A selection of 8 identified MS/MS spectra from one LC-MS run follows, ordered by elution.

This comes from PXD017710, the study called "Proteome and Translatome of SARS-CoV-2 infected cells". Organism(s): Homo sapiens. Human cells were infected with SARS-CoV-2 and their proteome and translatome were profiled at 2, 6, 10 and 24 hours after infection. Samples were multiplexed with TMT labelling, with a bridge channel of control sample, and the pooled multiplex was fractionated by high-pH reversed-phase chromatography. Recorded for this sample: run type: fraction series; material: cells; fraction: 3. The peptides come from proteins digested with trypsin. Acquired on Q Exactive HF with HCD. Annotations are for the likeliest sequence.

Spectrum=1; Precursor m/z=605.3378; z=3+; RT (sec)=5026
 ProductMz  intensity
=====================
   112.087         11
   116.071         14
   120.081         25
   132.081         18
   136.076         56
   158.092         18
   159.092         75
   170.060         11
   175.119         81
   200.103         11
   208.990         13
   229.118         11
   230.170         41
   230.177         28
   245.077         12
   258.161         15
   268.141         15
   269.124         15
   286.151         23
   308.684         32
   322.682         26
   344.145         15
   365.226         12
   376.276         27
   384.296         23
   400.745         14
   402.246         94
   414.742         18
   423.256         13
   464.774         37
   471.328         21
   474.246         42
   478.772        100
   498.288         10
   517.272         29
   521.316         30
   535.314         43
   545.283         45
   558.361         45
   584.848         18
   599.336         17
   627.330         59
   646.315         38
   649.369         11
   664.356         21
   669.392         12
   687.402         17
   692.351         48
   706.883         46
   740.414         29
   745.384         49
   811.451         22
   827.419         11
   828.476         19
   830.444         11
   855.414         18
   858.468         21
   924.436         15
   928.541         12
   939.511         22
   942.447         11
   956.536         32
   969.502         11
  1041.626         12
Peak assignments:
175.119 y1 +R
402.246 y3 +VQ
517.272 y4 +D
646.315 y5 +E
745.384 y6 +V
858.468 y7 +L
258.161 b2++ +(tmt)-ER
322.682 b3++ +E
828.476 b5 +IA
414.742 b5++
956.536 b6 +Q
478.772 b6++
535.314 b7++ +L
584.848 b8++ +V
649.369 b9++ +E
706.883 b10++ +D
158.092 y1-NH3
286.151 y2-NH3
969.502 y8-NH3
498.288 b2-NH3
627.330 b3-NH3
740.414 b4-NH3
811.451 b5-NH3
939.511 b6-NH3
928.541 a6
599.336 precursor-H2O+++
200.103 internal-AQ
229.118 internal-VE
245.077 internal-ED
344.145 internal-VED
112.087 immonium R-NH3
230.170 intact tag
First choice: (tmt)-EREIAQLVEDVQR (confident)
Bond coverage: 9 of 12
Protein: Homeobox protein cut-like 1 (CUX1, P39880)
Observed mass: 1812.992 Da

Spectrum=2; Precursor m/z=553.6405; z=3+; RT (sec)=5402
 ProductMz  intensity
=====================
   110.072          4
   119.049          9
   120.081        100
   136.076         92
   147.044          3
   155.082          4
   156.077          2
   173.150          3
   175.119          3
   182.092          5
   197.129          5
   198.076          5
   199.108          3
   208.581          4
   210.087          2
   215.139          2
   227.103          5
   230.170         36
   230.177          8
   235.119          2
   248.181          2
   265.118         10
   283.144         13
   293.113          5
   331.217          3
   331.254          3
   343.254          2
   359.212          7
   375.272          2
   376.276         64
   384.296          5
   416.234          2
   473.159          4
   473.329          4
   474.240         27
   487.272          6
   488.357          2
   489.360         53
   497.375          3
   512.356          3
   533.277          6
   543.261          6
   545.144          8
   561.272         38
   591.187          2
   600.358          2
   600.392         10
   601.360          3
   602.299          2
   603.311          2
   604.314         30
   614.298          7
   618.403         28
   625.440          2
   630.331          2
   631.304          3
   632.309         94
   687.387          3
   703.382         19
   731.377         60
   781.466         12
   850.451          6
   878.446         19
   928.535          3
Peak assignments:
376.276 y1 +K(tmt)
489.360 y2 +L
618.403 y3 +E
781.466 y4 +Y
928.535 y5 +F
359.212 b1 +(tmt)-E
474.240 b2 +D
561.272 b3 +S
632.309 b4 +A
731.377 b5 +V
878.446 b6 +F
600.392 y3-H2O
543.261 b3-H2O
614.298 b4-H2O
331.217 a1
533.277 a3
604.314 a4
703.382 a5
850.451 a6
265.118 internal-YE-CO
293.113 internal-YE
120.081 immonium F
136.076 immonium Y
230.170 intact tag
First choice: (tmt)-EDSAVFYELK(tmt) (confident)
Bond coverage: 9 of 9
Protein: Probable ATP-dependent RNA helicase DDX23 (DDX23, Q9BUQ8)
Observed mass: 1657.900 Da

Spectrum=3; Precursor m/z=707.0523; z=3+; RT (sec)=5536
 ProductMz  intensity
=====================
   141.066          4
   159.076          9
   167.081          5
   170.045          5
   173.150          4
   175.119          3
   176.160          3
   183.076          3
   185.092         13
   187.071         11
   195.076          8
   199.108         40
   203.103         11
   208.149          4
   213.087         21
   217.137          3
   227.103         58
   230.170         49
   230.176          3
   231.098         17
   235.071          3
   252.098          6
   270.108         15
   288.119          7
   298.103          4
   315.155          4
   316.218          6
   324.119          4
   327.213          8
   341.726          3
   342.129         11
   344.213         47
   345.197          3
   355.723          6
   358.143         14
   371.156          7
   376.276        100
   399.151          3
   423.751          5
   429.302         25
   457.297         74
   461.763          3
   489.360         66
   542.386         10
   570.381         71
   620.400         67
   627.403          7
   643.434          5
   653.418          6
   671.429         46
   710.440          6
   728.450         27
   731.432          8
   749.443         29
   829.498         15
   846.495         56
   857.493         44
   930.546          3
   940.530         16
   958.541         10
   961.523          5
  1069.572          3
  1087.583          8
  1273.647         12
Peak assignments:
376.276 y1 +K(tmt)
489.360 y2 +I
620.400 y3 +M
749.443 y4 +E
846.495 y5 +P
423.751 y5++
961.523 y6 +D
344.213 b1 +(tmt)-N
457.297 b2 +L
570.381 b3 +L
671.429 b4 +T
728.450 b5 +G
857.493 b6 +E
958.541 b7 +T
1087.583 b8 +E
1273.647 b10 +AD
731.432 y4-H2O
653.418 b4-H2O
710.440 b5-H2O
940.530 b7-H2O
1069.572 b8-H2O
316.218 a1
429.302 a2
542.386 a3
643.434 a4
829.498 a6
930.546 a7
141.066 internal-TG-H2O
159.076 internal-TG
185.092 internal-DP-CO
187.071 internal-GE
199.108 internal-PE-CO
203.103 internal-ET-CO
213.087 internal-DP
227.103 internal-PE
231.098 internal-ET
270.108 internal-TGE-H2O
288.119 internal-TGE
324.119 internal-DPE-H2O
342.129 internal-DPE
358.143 internal-PEM
230.170 intact tag
First choice: (tmt)-NLLTGETEADPEMIK(tmt) (confident)
Bond coverage: 14 of 14
Protein: Putative lipid scramblase CLPTM1 (CLPTM1, O96005)
Observed mass: 2118.135 Da

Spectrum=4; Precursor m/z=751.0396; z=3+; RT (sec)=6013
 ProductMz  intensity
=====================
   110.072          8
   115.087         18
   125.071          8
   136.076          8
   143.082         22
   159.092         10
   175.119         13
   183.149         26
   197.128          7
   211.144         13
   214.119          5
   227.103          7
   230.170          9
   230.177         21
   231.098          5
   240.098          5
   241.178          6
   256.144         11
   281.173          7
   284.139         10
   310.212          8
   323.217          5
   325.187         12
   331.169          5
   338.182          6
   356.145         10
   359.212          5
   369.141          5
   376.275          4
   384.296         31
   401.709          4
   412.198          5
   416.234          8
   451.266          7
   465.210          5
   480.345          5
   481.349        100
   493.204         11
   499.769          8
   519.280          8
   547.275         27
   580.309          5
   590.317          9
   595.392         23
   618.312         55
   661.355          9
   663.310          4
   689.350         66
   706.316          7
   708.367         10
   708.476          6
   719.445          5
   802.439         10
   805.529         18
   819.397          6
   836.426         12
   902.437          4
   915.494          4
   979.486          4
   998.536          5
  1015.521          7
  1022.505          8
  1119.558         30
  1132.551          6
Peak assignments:
175.119 y1 +R
338.182 y2 +Y
451.266 y3 +L
580.309 y4 +E
708.367 y5 +Q
836.426 y6 +Q
1022.505 y7 +W
1119.558 y8 +P
359.212 b1 +(tmt)-E
416.234 b2 +G
547.275 b3 +M
618.312 b4 +A
689.350 b5 +A
802.439 b6 +L
1132.551 b9 +QSD
819.397 y6-NH3
519.280 a3
590.317 a4
661.355 a5
412.198 internal-PWQ
136.076 immonium Y
159.092 immonium W
230.170 intact tag
First choice: (tmt)-EGMAALQSDPWQQELYR (confident)
Bond coverage: 14 of 16
Protein: Very long-chain specific acyl-CoA dehydrogenase, mitochondrial (ACADVL, P49748)
Observed mass: 2250.097 Da

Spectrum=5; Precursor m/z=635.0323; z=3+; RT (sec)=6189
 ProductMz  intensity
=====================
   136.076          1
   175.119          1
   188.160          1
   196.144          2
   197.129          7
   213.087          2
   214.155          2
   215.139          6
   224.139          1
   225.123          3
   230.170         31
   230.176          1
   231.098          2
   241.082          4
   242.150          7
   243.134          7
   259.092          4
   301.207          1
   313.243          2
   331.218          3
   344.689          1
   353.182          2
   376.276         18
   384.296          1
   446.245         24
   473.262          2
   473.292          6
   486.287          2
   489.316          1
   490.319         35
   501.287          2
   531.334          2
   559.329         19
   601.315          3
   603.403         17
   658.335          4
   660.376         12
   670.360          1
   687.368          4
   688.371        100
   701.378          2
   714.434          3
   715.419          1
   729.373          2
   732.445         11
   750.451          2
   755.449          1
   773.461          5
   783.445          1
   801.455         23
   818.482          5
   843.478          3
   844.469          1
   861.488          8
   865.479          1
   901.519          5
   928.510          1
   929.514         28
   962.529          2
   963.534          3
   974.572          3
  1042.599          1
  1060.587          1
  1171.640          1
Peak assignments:
376.276 y1 +K(tmt)
490.319 y2 +N
603.403 y3 +L
732.445 y4 +E
861.488 y5 +E
974.572 y6 +I
331.218 b1 +(tmt)-T
446.245 b2 +D
559.329 b3 +L
688.371 b4 +E
801.455 b5 +I
929.514 b6 +Q
1042.599 b7 +I
1171.640 b8 +E
473.292 y2-NH3
714.434 y4-H2O
715.419 y4-NH3
843.478 y5-H2O
844.469 y5-NH3
670.360 b4-H2O
783.445 b5-H2O
531.334 a3
660.376 a4
773.461 a5
901.519 a6
214.155 internal-IQ-CO
215.139 internal-LE-CO
225.123 internal-LE-H2O
231.098 internal-EE-CO
241.082 internal-EE-H2O
242.150 internal-IQ
243.134 internal-LE
259.092 internal-EE
230.170 intact tag
First choice: (tmt)-TDLEIQIEELNK(tmt) (confident)
Bond coverage: 11 of 11
Protein: Keratin, type I cytoskeletal 20 (KRT20, P35900)
Observed mass: 1902.075 Da

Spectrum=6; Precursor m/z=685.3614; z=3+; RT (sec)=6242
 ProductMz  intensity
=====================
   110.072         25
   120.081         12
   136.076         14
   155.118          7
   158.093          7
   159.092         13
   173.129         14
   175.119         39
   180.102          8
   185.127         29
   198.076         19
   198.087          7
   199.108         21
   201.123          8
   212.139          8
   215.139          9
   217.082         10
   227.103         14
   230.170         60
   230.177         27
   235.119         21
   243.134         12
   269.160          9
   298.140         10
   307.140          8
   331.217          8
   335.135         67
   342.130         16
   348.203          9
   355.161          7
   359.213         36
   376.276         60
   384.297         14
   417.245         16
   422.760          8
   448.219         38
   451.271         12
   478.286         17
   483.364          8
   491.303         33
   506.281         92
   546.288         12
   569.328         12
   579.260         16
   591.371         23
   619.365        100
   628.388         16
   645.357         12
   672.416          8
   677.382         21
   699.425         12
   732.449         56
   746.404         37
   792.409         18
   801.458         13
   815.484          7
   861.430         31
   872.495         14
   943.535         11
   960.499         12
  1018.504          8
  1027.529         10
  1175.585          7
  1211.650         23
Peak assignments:
175.119 y1 +R
417.245 y3 +LE
546.288 y4 +E
645.357 y5 +V
746.404 y6 +T
861.430 y7 +D
960.499 y8 +V
1175.585 y11 +GGT
359.213 b1 +(tmt)-E
506.281 b2 +F
619.365 b3 +I
732.449 b4 +L
158.093 y1-NH3
815.484 b5-CH4SO
331.217 a1
478.286 a2
591.371 a3
120.081 immonium F
230.170 intact tag
First choice: (tmt)-EFILM(ox)GGTVDTVELER (confident)
Bond coverage: 12 of 15
Protein: Mitochondrial-processing peptidase subunit alpha (PMPCA, Q10713)
Observed mass: 2053.062 Da

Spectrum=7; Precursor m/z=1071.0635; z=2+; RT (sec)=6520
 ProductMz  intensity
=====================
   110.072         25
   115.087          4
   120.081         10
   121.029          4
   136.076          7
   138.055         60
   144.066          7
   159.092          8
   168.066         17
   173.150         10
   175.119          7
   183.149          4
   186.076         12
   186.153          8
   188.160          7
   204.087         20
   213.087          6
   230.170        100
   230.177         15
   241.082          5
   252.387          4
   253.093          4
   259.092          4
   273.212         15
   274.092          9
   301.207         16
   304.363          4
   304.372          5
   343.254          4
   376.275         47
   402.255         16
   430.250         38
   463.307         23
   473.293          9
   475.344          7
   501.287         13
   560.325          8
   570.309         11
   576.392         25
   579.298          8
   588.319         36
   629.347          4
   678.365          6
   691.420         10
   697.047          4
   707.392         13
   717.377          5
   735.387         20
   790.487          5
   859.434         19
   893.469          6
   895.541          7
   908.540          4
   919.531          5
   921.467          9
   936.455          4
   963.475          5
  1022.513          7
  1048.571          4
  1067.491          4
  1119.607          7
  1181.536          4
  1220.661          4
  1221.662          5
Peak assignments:
376.275 y1 +K(tmt)
463.307 y2 +S
576.392 y3 +L
691.420 y4 +D
790.487 y5 +V
919.531 y6 +E
1048.571 y7 +E
1119.607 y8 +A
1220.661 y9 +T
301.207 b1 +(tmt)-A
430.250 b2 +E
501.287 b3 +A
588.319 b4 +S
735.387 b5 +F
921.467 b6 +W
1022.513 b7 +T
570.309 b4-H2O
717.377 b5-H2O
273.212 a1
402.255 a2
473.293 a3
560.325 a4
707.392 a5
893.469 a6
241.082 internal-EE-H2O
259.092 internal-EE
120.081 immonium F
159.092 immonium W
230.170 intact tag
1221.662 y9 iso1
First choice: (tmt)-AEASFWTAEEVDLSK(tmt) (confident)
Bond coverage: 14 of 14
Protein: Ribonucleoside-diphosphate reductase subunit M2 (RRM2, P31350)
Observed mass: 2140.112 Da

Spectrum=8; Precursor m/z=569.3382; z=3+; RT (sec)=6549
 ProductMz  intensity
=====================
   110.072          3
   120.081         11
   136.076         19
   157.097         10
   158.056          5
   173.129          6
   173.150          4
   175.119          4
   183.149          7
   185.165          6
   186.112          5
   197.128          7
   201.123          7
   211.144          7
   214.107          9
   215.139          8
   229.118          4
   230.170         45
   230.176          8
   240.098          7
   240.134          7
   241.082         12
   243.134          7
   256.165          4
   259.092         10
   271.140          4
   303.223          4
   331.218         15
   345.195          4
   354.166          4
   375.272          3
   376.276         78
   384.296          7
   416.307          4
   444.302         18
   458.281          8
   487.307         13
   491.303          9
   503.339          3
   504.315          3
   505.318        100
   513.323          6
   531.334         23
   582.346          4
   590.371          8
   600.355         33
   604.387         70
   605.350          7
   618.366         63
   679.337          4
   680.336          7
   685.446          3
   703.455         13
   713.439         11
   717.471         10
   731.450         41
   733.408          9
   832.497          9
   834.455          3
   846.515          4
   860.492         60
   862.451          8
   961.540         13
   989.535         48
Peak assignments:
376.276 y1 +K(tmt)
505.318 y2 +E
604.387 y3 +V
717.471 y4 +I
846.515 y5 +E
331.218 b1 +(tmt)-T
444.302 b2 +I
531.334 b3 +S
618.366 b4 +S
731.450 b5 +L
860.492 b6 +E
989.535 b7 +E
487.307 y2-H2O
513.323 b3-H2O
600.355 b4-H2O
713.439 b5-H2O
303.223 a1
416.307 a2
503.339 a3
590.371 a4
703.455 a5
832.497 a6
961.540 a7
173.129 internal-IS-CO
201.123 internal-IS
215.139 internal-LE-CO
229.118 internal-VE
241.082 internal-EE-H2O
243.134 internal-LE
259.092 internal-EE
230.170 intact tag
First choice: (tmt)-TISSLEEIVEK(tmt) (confident)
Bond coverage: 10 of 10
Protein: Transmembrane protein 192 (TMEM192, Q8IY95)
Observed mass: 1704.993 Da